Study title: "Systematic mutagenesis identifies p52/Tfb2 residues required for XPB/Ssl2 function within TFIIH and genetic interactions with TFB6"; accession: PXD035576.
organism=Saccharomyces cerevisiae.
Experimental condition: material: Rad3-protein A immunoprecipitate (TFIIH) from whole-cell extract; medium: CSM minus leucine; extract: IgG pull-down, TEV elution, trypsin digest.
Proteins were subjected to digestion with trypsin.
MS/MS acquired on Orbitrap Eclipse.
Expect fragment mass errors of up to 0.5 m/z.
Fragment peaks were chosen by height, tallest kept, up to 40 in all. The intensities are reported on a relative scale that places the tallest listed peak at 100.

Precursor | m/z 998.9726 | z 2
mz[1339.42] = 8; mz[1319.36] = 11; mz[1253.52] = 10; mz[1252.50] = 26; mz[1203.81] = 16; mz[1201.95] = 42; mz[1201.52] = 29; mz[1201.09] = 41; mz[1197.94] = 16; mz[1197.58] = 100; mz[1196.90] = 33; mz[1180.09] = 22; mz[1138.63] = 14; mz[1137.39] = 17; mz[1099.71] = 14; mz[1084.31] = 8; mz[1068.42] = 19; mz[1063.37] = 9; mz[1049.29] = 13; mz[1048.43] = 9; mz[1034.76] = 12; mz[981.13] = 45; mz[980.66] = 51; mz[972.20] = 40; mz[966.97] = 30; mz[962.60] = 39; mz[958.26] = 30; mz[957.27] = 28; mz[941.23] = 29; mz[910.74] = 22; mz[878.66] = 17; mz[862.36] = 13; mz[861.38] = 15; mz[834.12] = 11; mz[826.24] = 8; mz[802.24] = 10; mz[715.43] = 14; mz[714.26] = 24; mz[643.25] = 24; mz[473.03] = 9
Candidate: WSDDQIDEFFAGLLGQR
Confidence in the match: very likely
Other candidates: none close
Modified residues: none
Chemical formula: C90H129N23O29
Calculated monoisotopic mass: 1995.9327 Da
Intensity explained: 19%
Bond coverage: 6 of 16
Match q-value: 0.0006
Source protein: Protein BFR2 (BFR2, Q06631)
Position in protein: 485-501
Species: Saccharomyces cerevisiae
Order not shown by the fragments: W1-I6, E8-F9, G12-L13, L14-R17
Annotation:
- b8-NH3, 972.20
- y11, 1252.50
- y7, 714.26
- y6, 643.25
- y10, 1137.39
- y8, 861.38
- y7+i, 715.43
- y11+i, 1253.52
- y4, 473.03